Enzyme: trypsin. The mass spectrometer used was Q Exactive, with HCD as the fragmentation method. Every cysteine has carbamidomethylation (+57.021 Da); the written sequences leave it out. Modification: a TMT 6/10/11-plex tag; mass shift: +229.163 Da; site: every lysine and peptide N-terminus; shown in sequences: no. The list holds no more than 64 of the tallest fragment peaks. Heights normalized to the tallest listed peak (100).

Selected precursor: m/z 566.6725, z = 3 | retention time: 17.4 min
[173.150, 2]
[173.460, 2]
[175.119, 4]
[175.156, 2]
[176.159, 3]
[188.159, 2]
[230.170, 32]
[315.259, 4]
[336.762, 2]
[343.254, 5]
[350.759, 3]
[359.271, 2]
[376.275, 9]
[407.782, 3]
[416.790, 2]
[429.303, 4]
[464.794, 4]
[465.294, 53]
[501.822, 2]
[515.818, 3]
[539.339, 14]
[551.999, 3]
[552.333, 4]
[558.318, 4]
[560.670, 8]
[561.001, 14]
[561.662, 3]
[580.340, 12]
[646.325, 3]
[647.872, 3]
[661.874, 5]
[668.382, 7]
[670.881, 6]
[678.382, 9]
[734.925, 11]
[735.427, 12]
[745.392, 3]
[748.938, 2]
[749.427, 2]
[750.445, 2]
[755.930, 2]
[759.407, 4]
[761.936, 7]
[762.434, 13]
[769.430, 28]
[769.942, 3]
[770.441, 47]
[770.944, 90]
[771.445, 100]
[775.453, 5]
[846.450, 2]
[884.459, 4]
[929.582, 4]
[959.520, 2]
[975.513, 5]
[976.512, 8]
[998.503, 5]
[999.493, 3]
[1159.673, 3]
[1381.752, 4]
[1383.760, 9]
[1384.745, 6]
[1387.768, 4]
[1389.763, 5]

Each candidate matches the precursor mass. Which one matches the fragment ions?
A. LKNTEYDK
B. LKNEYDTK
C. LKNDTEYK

LKNDTEYK, labeled C. b and y ion matches: 8 for A, 8 for B and 16 for C.

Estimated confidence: 99%
Peak labels: y1 (376.275) | y2 (539.339) | y3 (668.382) | y4 (769.430) | y5 (884.459) | y6 (998.503) | y7++ (678.382) | b1 (343.254) | b2++ (350.759) | b3++ (407.782) | b4 (929.582) | b4++ (465.294) | b5++ (515.818) | b6 (1159.673) | b6++ (580.340) | b7++ (661.874) | a1 (315.259) | p-H2O+++ (560.670) | p-NH3+++ (561.001) | tag ion (230.170)